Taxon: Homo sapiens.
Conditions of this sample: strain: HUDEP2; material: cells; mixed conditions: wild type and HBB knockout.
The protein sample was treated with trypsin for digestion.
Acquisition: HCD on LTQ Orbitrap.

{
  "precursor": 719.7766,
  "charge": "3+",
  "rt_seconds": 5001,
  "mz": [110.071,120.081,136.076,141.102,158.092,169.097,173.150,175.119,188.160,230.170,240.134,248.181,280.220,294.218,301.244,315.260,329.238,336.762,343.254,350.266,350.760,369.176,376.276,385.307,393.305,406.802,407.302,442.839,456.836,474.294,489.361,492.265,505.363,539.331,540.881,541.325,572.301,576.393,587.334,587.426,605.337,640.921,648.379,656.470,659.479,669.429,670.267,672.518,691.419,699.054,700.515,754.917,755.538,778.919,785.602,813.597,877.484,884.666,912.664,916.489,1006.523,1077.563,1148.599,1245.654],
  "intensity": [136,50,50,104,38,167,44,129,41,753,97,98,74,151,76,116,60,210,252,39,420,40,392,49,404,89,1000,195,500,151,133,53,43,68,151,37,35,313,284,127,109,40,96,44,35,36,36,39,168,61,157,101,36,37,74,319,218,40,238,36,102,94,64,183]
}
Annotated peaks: 141.102 [internal-PA-CO]; 169.097 [internal-PA]; 230.170 [intact tag]; 240.134 [internal-PAA]; 294.218 [b1++]; 350.760 [b2++]; 369.176 [internal-PAAE]; 376.276 [y1]; 407.302 [b3++]; 456.836 [b4++]; 489.361 [y2]; 505.363 [b5++]; 540.881 [b6++]; 576.393 [y3]; 587.426 [b1]; 640.921 [b8++]; 669.429 [b9++]; 672.518 [a2]; 691.419 [y4]; 700.515 [b2]; 785.602 [a3]; 813.597 [b3]; 877.484 [y6]; 884.666 [a4]; 912.664 [b4]; 1006.523 [y7]; 1077.563 [y8]; 1148.599 [y9]; 1245.654 [y10]
Candidates, best first:
  [+229.1629]-K[+229.1629]LLVPAAEGEDSLK[+229.1629] [firm, 99%]
Monoisotopic mass: 2156.3025 Da | Intensity explained: 65% | Observed mass: 2156.308 Da